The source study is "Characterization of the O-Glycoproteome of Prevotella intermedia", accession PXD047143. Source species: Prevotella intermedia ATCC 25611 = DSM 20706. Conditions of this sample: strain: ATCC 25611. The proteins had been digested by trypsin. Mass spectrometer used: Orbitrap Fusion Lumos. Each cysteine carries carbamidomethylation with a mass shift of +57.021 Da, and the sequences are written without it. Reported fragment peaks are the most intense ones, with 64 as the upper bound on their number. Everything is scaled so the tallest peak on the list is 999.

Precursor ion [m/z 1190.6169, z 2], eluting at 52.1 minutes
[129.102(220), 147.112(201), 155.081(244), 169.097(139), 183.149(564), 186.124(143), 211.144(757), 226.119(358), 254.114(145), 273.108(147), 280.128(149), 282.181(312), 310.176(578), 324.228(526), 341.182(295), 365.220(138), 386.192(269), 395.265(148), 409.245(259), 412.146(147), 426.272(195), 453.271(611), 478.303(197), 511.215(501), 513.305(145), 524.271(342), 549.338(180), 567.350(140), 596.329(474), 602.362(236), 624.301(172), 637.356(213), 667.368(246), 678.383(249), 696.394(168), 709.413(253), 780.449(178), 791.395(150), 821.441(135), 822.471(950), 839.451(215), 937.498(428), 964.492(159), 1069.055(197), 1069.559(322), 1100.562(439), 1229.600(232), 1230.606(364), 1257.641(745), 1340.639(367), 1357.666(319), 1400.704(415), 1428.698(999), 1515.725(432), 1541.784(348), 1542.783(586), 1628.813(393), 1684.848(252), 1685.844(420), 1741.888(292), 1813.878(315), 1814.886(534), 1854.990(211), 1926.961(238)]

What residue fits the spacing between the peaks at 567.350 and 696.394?
The observed gap, 129.044, agrees with the residue mass of glutamate (E), 129.043.

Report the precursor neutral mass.
The value is 2379.219 Da, the product of (m/z − 1.00728) and 2.

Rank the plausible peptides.
ATAPILEE[Methyl]IAQEYDGKIDVYK [fairly confident, 90%]

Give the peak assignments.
[(147.112, "y1"), (310.176, "y2"), (409.245, "y3"), (524.271, "y4"), (637.356, "y5"), (822.471, "y7"), (937.498, "y8"), (1100.562, "y9"), (1229.600, "y10"), (1357.666, "y11"), (1428.698, "y12"), (1541.784, "y13"), (1684.848, "y14"), (1813.878, "y15"), (1926.961, "y16"), (1069.055, "y18 2+"), (341.182, "b4"), (567.350, "b6"), (696.394, "b7"), (839.451, "b8"), (129.102, "y1-H2O"), (1340.639, "y11-NH3"), (155.081, "b2-H2O"), (226.119, "b3-H2O"), (549.338, "b6-H2O"), (678.383, "b7-H2O"), (821.441, "b8-H2O"), (169.097, "internal-AP"), (183.149, "internal-PI-CO"), (186.124, "internal-GK"), (211.144, "internal-PI"), (273.108, "internal-EE[Methyl]"), (282.181, "internal-API"), (324.228, "internal-PIL"), (386.192, "internal-LEE[Methyl]"), (395.265, "internal-APIL"), (453.271, "internal-PILE"), (596.329, "internal-PILEE[Methyl]"), (709.413, "internal-PILEE[Methyl]I"), (1069.559, "y18 2+ M+1"), (1542.783, "y13 M+1"), (1685.844, "y14 M+1"), (1814.886, "y15 M+1")]